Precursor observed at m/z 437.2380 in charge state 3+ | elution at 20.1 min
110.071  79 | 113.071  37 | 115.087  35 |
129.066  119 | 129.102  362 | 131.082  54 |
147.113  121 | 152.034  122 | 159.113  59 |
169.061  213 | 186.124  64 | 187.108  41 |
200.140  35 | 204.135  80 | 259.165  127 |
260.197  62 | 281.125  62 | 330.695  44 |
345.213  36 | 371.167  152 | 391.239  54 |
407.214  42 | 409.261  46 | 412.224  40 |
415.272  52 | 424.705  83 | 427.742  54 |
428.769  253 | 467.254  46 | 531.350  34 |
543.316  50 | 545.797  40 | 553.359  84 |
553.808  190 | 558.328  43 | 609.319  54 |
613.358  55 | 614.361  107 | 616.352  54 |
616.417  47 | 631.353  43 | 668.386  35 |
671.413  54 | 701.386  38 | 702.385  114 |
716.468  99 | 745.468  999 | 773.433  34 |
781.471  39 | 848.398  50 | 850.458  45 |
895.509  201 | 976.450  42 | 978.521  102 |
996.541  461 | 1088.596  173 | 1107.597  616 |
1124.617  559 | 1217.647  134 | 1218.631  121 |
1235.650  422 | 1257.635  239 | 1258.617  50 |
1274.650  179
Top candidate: GQQTNLDRHLK
Reliability: 99%
Close rivals: none
Molecular formula: C54H92N20O18; Calculated mass: 1308.6898 Da; Precursor error: +1.8 ppm; Backbone bonds with an ion: 7 of 10
Peak assignments:
1107.597,y9-NH3
1124.617,y9
1235.650,y10-NH3
129.102,y1-H2O
169.061,b2-NH3
895.509,y7
553.808,y9-H2O 2+
147.113,y1
553.359,y4
110.071,imm H
260.197,y2
391.239,y6 2+
781.471,y6
668.386,y5
Likely also present: GTGKTLIGK, 2+, precursor 437.77. Ions: y2 204.135, y5 531.350, b6 558.328, b7 671.413, y7 716.468

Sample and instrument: The sample was taken from Homo sapiens. The sample: material: primary tumor tissue (colon); clinical group: colorectal adenocarcinoma; extract: HLA class I peptides (W6/32 immunoprecipitation). Measurement was carried out with no protease digestion. Tandem mass spectra were obtained on Orbitrap Ascend.